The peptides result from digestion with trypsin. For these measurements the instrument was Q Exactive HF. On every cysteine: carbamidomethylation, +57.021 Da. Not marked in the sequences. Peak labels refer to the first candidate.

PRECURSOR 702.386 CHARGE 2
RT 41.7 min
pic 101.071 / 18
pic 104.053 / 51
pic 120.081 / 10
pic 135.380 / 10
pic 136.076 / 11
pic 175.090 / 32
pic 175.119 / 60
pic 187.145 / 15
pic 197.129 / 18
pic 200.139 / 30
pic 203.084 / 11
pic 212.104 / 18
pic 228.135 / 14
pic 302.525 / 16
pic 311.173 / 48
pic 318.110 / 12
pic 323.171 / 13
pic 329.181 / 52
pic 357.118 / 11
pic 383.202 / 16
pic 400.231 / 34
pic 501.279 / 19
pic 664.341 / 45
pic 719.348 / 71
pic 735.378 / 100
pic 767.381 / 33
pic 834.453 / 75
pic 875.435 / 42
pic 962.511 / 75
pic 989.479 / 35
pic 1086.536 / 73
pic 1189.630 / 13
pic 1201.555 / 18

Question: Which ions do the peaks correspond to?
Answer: y6 = 735.378, y7 = 834.453, y8 = 962.511, y1 = 175.119, b3 = 329.181, b3-H2O = 311.173, y5 = 664.341, y3 = 400.231, internal NL-CO = 200.139, y4 = 501.279, imm Q = 101.071, b2-H2O = 197.129, y3-NH3 = 383.202, a2 = 187.145, internal NL = 228.135, y10 = 1189.630, imm Y = 136.076

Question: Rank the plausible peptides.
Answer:
#1 ITNLQVAYTPQR, 0.99
Probable co-eluting peptide: MADPNGVTQWER, 2+, precursor 702.32. Ions: b2 = 203.084, b3 = 318.110, y5 = 719.348, y7 = 875.435, y8 = 989.479, y9 = 1086.536, y10 = 1201.555